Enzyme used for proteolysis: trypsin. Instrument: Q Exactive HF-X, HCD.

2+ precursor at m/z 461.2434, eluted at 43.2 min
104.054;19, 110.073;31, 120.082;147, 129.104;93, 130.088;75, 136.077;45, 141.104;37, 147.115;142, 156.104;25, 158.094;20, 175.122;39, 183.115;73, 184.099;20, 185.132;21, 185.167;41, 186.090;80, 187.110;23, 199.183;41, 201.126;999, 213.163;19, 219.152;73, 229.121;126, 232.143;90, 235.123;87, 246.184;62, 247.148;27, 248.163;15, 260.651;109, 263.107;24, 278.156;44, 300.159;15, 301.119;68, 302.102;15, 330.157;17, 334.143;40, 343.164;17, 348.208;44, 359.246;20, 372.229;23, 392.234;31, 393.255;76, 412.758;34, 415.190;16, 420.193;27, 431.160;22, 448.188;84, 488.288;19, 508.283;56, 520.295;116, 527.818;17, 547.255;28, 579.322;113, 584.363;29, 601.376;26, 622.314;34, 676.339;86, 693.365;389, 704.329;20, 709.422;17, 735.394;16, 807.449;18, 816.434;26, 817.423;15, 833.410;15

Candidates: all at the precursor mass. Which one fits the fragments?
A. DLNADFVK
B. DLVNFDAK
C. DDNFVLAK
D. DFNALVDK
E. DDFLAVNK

Best fit: A
Count the b and y ions that match: 8 for A, 4 for B, 2 for C, 3 for D and 1 for E.

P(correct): 0.99
Labelled peaks: 120.08: immonium F; 129.10: y1-H2O; 130.09: y1-NH3; 147.12: y1; 158.09: internal NA-CO; 186.09: internal NA; 201.13: a2; 219.15: internal FV-CO; 229.12: b2; 246.18: y2; 247.15: internal FV; 263.11: internal DF; 301.12: internal NAD; 334.14: internal ADF; 343.16: b3; 393.26: y3; 448.19: internal NADF; 508.28: y4; 579.32: y5; 676.34: y6-NH3; 693.37: y6